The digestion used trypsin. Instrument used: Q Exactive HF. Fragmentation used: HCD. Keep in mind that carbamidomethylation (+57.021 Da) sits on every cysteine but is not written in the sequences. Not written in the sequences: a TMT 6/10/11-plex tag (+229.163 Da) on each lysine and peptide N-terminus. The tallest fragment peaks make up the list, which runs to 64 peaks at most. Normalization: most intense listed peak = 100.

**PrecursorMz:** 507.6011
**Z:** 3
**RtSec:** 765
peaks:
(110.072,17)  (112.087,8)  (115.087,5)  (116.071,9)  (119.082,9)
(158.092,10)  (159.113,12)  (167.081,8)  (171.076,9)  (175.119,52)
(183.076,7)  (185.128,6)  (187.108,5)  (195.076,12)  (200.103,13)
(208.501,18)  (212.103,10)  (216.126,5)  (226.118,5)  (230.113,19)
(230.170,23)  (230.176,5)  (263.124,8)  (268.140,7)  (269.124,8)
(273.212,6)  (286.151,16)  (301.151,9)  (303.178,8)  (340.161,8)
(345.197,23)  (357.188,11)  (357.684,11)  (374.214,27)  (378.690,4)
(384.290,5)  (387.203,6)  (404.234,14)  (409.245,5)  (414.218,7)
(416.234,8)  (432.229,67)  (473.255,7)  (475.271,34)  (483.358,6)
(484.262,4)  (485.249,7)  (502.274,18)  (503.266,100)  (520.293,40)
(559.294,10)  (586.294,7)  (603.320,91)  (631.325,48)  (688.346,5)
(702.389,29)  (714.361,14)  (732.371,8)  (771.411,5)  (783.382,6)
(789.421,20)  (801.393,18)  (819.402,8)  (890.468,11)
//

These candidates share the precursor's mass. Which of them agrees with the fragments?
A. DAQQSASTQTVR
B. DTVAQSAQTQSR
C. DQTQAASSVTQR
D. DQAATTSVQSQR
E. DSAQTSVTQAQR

Choice E (DSAQTSVTQAQR).

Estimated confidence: high, 99%
Peak labels: imm. R-NH3 at 112.087; y1-NH3 at 158.092; internal SV-CO at 159.113; y1 at 175.119; internal SV at 187.108; internal AQ at 200.103; internal QT-H2O at 212.103; internal QT at 230.113; cleaved tag at 230.170; y2-NH3 at 286.151; internal AQT at 301.151; y2 at 303.178; b1 at 345.197; y3-NH3 at 357.188; y3 at 374.214; a2 at 404.234; b2-H2O at 414.218; b2 at 432.229; a3 at 475.271; y4-H2O at 484.262; y4 at 502.274; b3 at 503.266; y5-NH3 at 586.294; y5 at 603.320; b4 at 631.325; y6 at 702.389; b5-H2O at 714.361; b5 at 732.371; y7-H2O at 771.411; y7 at 789.421; b6-H2O at 801.393; b6 at 819.402; y8 at 890.468